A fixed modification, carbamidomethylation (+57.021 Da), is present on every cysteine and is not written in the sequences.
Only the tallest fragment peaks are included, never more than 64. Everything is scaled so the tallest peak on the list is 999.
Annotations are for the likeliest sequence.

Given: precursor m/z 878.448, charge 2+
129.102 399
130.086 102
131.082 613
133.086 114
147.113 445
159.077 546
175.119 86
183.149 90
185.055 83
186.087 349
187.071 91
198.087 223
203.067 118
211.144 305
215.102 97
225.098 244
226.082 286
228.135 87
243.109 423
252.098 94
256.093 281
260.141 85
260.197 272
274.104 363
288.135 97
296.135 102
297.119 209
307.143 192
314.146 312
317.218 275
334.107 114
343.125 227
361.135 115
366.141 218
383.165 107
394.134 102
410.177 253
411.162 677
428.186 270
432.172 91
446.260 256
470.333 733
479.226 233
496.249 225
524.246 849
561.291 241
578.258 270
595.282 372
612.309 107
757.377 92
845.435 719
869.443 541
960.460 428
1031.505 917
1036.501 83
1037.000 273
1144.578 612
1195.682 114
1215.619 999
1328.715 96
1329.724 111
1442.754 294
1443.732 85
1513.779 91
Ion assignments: 129.102 y1-H2O | 130.086 y1-NH3 | 147.113 y1 | 186.087 internal-NA | 187.071 internal-AD | 225.098 b2-H2O | 226.082 b2-NH3 | 228.135 internal-NI | 243.109 b2 | 260.197 y2 | 296.135 b3-H2O | 297.119 b3-NH3 | 314.146 b3 | 317.218 y3 | 410.177 b4-H2O | 411.162 b4-NH3 | 428.186 b4 | 446.260 y4 | 524.246 b5-NH3 | 561.291 y5 | 595.282 b6-NH3 | 612.309 b6 | 845.435 y8 | 869.443 precursor-H2O^2+ | 960.460 y9 | 1031.505 y10 | 1144.578 y11 | 1215.619 y12 | 1328.715 y13 | 1329.724 y13 iso1 | 1442.754 y14 | 1513.779 y15
Ranking:
* QNANIALADGNIDEGIK (firm)
Modifications: none; Elemental formula: C73H122N22O28; Calculated monoisotopic mass: 1754.8799 Da; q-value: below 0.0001; Protein match: STI1 domain-containing protein (TRIADDRAFT_37729, B3RY90); Residues: 124-140; Order not shown by the fragments: Q1-N2, G10-I12
Looks chimeric with: SADSAQGGNEQEEEKAEEEAAPLIK [z=3] - 159.077 b2 | 274.104 b3 | 361.135 b4 | 432.172 b5 | 470.333 y4

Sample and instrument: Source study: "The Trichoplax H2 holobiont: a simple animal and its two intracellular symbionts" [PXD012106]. Organism of origin: Trichoplax sp. H2. Sample conditions: material: whole animals. The digest was prepared with trypsin. Note that the data were acquired on Q Exactive with HCD fragmentation.